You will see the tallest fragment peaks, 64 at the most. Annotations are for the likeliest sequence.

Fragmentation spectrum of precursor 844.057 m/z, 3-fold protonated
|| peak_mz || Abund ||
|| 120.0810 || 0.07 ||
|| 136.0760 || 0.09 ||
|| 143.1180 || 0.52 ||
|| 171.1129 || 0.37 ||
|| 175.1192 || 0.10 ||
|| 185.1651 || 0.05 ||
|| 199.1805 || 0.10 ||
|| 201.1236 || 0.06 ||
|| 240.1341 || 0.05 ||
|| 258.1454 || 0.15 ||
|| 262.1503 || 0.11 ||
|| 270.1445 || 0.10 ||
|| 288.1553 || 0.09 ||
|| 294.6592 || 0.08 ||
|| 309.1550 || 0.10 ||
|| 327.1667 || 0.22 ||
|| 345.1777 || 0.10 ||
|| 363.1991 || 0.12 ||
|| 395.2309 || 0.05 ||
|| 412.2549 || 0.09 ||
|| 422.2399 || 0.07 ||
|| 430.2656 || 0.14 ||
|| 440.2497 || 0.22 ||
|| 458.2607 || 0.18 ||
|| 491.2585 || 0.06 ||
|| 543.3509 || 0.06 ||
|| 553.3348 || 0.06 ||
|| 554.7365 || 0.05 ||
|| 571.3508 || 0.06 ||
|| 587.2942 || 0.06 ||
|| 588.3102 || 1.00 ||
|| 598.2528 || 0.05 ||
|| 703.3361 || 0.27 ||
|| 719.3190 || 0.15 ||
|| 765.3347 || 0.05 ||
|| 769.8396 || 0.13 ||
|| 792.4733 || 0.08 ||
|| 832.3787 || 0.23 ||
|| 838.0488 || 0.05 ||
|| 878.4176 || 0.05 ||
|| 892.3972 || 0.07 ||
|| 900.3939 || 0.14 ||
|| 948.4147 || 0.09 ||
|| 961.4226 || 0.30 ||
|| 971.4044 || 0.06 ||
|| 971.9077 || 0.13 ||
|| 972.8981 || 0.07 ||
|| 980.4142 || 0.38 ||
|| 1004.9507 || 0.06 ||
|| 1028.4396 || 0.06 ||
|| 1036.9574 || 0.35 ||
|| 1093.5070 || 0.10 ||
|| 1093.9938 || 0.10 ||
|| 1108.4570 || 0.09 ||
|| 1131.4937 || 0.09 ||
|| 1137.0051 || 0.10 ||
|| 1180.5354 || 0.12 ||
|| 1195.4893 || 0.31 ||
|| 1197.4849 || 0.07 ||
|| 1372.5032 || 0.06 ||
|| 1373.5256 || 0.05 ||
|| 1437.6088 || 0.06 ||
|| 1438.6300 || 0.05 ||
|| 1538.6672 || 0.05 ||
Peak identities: immonium F = 120.0810, a2 = 143.1180, b2 = 171.1129, LS internal = 201.1236, b3-H2O = 240.1341, b3 = 258.1454, LSS-H2O internal = 270.1445, LSS internal = 288.1553, b4-H2O = 327.1667, b4 = 345.1777, a5 = 430.2656, b5-H2O = 440.2497, b5 = 458.2607, a6 = 543.3509, b6-H2O = 553.3348, b6 = 571.3508, y7 = 832.3787, precursor-H2O^3 = 838.0488, y15^2 = 900.3939, y8 = 961.4226, y16-H2O^2 = 971.4044, y16-NH3^2 = 971.9077, y16^2 = 980.4142, y17-NH3^2 = 1028.4396, y17^2 = 1036.9574, y18^2 = 1093.5070, y19^2 = 1137.0051, y20^2 = 1180.5354
Candidates:
1. GLSSLLC[+57.0215]N[+0.9840]FTKSMEEDPQTSRE 70%
2. GLSSLLC[+57.0215]NFTKSMEEDPQ[+0.9840]TSRE 20%
Protein: DNA-dependent protein kinase catalytic subunit (PRKDC, P78527)
Protein's organism: Homo sapiens
Precursor neutral mass: 2529.149 Da

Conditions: Material from Homo sapiens was analysed. Ion dissociation was performed by HCD.